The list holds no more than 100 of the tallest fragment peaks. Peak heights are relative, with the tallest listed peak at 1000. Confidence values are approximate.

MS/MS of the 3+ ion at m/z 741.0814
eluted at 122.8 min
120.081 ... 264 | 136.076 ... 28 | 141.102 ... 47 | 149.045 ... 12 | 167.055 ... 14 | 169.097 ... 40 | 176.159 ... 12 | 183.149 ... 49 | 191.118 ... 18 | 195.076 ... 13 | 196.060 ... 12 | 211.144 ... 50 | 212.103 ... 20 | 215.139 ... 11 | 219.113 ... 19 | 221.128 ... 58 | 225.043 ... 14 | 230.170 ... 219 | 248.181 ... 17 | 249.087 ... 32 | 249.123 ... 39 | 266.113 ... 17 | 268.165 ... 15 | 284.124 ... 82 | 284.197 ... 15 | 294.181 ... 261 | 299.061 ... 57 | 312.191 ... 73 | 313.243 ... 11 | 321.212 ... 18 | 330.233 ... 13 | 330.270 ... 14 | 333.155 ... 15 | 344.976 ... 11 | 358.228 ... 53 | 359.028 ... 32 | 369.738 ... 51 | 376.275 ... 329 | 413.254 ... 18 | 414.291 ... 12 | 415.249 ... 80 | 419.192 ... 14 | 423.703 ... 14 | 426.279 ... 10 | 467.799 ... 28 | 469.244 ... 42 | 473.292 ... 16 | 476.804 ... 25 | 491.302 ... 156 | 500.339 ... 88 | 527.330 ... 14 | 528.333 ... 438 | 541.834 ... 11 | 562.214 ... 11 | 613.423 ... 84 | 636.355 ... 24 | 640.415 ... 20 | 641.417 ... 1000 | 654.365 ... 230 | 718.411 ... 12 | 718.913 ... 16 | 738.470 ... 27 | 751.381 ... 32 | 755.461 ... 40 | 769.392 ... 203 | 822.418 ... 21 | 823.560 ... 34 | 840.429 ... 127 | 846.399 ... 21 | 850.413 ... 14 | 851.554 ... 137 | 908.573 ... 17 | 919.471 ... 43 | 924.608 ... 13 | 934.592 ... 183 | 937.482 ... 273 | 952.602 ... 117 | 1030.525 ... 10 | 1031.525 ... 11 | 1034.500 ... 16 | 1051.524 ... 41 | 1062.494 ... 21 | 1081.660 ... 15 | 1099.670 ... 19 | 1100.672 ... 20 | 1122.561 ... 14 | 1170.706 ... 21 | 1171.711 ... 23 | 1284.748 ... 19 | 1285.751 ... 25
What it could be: {"(tmt)-QGLLPLTFANPADYDK(tmt)": "99%"}
PTMs: a TMT 6/10/11-plex tag on the N-terminus and a TMT 6/10/11-plex tag on K16; Elemental formula: C97[13C]8H163N21[15N]2O29; Explained intensity: 89%; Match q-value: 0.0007; Protein: Aconitate hydratase, mitochondrial (mAcon1, Q9VIE8); Neutral mass: 2220.222 Da
Matched peaks: 120.081: immonium F, 136.076: immonium Y, 141.102: int PA-CO, 169.097: int PA, 183.149: int LP-CO, 191.118: int FA-CO, 211.144: int LP, 212.103: int NP, 215.139: int LT, 219.113: int FA, 221.128: int TF-CO, 230.170: intact tag, 249.123: int TF, 284.124: int PAD, 284.197: int GLL, 294.181: int PLT-H2O, 312.191: int PLT, 330.233: a1, 333.155: int FAN, 358.228: b1, 376.275: y1, 415.249: b2, 469.244: y6++, 473.292: y2-H2O, 491.302: y2, 500.339: a3, 528.333: b3, 562.214: int PADYD, 613.423: a4, 636.355: y3-H2O, 641.417: b4, 654.365: y3, 738.470: b5, 751.381: y4-H2O, 769.392: y4, 822.418: y5-H2O, 823.560: a6, 840.429: y5, 851.554: b6, 919.471: y6-H2O, 924.608: a7, 934.592: b7-H2O, 937.482: y6, 952.602: b7, 1034.500: y7-NH3, 1051.524: y7, 1081.660: b8-H2O, 1099.670: b8, 1100.672: b8 iso1, 1122.561: y8, 1170.706: b9, 1171.711: b9 iso1, 1284.748: b10, 1285.751: b10 iso1

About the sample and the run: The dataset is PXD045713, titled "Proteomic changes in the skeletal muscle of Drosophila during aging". Origin (species): Drosophila melanogaster. The sample: run type: fraction series; strain: w1118; material: thorax (skeletal muscle), male; mixed conditions: age 1 week and 8 weeks; fraction: 7. Cleaved with trypsin. Measured on Orbitrap Fusion (HCD).